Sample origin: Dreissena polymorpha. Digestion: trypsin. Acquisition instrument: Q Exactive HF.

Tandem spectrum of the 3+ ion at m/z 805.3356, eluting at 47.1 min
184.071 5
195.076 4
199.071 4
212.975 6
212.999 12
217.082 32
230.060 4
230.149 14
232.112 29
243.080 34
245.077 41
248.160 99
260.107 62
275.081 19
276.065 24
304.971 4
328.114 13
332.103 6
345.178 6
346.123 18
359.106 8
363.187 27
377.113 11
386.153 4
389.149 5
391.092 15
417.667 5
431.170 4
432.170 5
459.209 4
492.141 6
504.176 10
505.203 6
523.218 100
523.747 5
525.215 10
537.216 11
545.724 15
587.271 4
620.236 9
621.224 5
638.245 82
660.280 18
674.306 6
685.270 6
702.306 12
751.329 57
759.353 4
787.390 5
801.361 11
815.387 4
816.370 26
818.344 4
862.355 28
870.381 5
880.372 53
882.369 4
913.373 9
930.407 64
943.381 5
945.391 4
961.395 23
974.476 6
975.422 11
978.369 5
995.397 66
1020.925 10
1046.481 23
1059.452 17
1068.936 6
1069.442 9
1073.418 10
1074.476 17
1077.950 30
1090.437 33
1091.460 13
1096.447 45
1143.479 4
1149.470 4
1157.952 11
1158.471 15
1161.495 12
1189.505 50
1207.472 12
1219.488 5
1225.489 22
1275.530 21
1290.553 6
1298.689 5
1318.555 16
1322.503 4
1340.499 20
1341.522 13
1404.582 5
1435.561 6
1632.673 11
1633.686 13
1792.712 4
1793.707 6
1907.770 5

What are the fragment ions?
internal TD-H2O: 199.071
internal TD: 217.082
y2-H2O: 230.149
a2: 232.112
internal DE: 245.077
y2: 248.160
b2: 260.107
internal C[Carbamidomethyl]N: 275.081
internal DC[Carbamidomethyl]: 276.065
internal DET-H2O: 328.114
internal C[Carbamidomethyl]NG: 332.103
y3-H2O: 345.178
internal DET: 346.123
y3: 363.187
internal C[Carbamidomethyl]DT: 377.113
internal DC[Carbamidomethyl]L: 389.149
internal DC[Carbamidomethyl]D: 391.092
b4: 431.170
internal LDET: 459.209
internal DC[Carbamidomethyl]DT: 492.141
internal DC[Carbamidomethyl]LD: 504.176
y4-H2O: 505.203
y4: 523.218
y5-H2O: 620.236
y5-NH3: 621.224
y5: 638.245
y6: 751.329
b7: 801.361
y7-H2O: 862.355
y7: 880.372
b8-H2O: 943.381
b8: 961.395
y8-NH3: 978.369
y8: 995.397
y17(2+): 1020.925
a9: 1046.481
y18-H2O(2+): 1068.936
y18-NH3(2+): 1069.442
b9: 1074.476
y18(2+): 1077.950
y9: 1096.447
y19(2+): 1157.952
b10: 1189.505
y10-H2O: 1207.472
y10: 1225.489
a11: 1290.553
b11: 1318.555
y11-H2O: 1322.503

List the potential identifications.
1. VC[Carbamidomethyl]NGVRDC[Carbamidomethyl]LDETDELDC[Carbamidomethyl]DTK: 99%

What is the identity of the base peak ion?
m/z 523.218 is y4: the last 4 residues (CDTK), charge 1+.